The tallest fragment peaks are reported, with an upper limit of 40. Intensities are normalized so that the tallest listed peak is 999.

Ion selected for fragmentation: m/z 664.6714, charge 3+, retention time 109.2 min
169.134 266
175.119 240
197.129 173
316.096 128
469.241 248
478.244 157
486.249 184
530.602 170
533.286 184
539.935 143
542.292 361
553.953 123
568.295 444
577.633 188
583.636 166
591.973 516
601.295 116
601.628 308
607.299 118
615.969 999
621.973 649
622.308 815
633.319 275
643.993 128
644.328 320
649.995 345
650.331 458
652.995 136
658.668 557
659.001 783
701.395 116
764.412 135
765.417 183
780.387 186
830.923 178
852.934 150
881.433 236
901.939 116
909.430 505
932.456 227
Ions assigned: nothing assigned
Interpretation: no confident match

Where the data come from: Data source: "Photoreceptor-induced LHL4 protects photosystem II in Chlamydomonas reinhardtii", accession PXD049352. The sample derives from Chlamydomonas reinhardtii. The enzyme used for digestion was trypsin. Instrument of acquisition: Orbitrap Exploris 480.